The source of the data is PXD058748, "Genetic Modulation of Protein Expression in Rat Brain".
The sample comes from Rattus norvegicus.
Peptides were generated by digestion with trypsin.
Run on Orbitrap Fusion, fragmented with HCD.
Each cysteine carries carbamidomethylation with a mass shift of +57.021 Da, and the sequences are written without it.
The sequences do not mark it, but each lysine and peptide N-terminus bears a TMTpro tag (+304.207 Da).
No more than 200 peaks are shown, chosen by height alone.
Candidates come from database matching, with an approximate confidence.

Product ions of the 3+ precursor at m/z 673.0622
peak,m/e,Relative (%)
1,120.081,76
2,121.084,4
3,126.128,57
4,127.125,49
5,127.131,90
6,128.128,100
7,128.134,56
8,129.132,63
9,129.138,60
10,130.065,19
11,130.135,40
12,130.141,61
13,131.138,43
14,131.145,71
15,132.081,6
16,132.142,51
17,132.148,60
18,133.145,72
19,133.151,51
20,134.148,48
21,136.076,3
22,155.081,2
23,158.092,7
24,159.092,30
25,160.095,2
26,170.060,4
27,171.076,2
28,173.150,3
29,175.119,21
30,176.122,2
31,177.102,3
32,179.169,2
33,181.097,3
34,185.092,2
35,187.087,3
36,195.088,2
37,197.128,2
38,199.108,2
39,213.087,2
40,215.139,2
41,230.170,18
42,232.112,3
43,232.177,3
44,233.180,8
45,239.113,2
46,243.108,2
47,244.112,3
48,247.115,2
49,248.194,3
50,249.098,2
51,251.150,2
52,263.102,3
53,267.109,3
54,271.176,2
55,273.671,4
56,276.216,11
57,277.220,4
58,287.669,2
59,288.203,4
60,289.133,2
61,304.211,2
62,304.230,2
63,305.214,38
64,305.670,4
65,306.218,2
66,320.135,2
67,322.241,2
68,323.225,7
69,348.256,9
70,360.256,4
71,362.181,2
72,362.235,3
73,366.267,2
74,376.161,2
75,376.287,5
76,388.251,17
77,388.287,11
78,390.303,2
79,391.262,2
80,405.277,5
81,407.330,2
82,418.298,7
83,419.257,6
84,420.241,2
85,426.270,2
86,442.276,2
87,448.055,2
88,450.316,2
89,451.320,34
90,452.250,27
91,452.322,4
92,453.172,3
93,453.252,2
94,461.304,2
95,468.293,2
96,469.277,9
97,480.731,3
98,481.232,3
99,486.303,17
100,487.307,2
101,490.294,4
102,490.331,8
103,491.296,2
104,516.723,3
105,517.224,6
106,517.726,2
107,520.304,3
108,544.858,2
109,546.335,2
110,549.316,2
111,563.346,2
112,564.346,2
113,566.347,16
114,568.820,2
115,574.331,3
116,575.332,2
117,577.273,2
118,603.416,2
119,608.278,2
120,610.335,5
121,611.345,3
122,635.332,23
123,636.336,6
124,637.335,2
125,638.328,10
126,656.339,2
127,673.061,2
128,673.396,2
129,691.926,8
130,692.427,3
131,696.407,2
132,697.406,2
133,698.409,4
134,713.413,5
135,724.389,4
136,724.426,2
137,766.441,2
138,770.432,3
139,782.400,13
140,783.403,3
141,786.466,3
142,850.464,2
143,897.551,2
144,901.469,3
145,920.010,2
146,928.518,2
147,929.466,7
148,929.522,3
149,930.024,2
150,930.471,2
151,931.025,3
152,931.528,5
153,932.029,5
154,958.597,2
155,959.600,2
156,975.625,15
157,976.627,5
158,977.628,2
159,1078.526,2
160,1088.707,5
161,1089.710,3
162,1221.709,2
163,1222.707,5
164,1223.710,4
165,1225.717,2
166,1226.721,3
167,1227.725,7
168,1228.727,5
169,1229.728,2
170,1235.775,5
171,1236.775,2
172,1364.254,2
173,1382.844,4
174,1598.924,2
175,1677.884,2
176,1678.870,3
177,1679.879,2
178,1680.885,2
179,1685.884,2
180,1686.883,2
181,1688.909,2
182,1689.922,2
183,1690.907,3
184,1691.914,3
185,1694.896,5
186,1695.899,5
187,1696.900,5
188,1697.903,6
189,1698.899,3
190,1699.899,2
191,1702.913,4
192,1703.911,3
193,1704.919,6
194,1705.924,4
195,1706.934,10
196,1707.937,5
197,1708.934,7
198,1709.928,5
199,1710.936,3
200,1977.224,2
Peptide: NTDFFIGKPTLR
Probability correct: 0.99
Modified residues: only the fixed ones
Calculated monoisotopic mass: 2016.1653 Da
Mass error: -0.3 ppm
Matched intensity: 68%
Precursor neutral mass: 2016.165 Da
Order not shown by the fragments: G7-K8, P9-T10
Annotated peaks: 120.081 -> immonium F, 121.084 -> immonium F isotope, 126.128 -> tag reporter, 127.125 -> tag reporter, 127.131 -> tag reporter, 128.128 -> tag reporter, 128.134 -> tag reporter, 129.132 -> tag reporter, 129.138 -> tag reporter, 130.135 -> tag reporter, 130.141 -> tag reporter, 131.138 -> tag reporter, 131.145 -> tag reporter, 132.142 -> tag reporter, 132.148 -> tag reporter, 133.145 -> tag reporter, 133.151 -> tag reporter, 134.148 -> tag reporter, 158.092 -> y1-NH3, 175.119 -> y1, 176.122 -> y1 isotope, 271.176 -> y2-NH3, 288.203 -> y2, 305.214 -> intact tag, 306.218 -> intact tag isotope, 391.262 -> a1, 419.257 -> b1, 468.293 -> y4-H2O, 469.277 -> y4-NH3, 486.303 -> y4, 487.307 -> y4 isotope, 520.304 -> b2, 544.858 -> y7(2+), 603.416 -> int(IGK), 635.332 -> b3, 636.336 -> b3 isotope, 637.335 -> b3 2nd isotope, 673.061 -> precursor(3+), 673.396 -> precursor(3+) isotope, 691.926 -> y9(2+), 692.427 -> y9(2+) isotope, 766.441 -> b8(2+), 782.400 -> b4, 783.403 -> b4 isotope, 901.469 -> a5, 929.466 -> b5, 930.471 -> b5 isotope, 958.597 -> y6-NH3, 959.600 -> y6-NH3 isotope, 975.625 -> y6, 976.627 -> y6 isotope, 977.628 -> y6 2nd isotope, 1088.707 -> y7, 1089.710 -> y7 isotope, 1235.775 -> y8, 1236.775 -> y8 isotope, 1382.844 -> y9, 1598.924 -> y11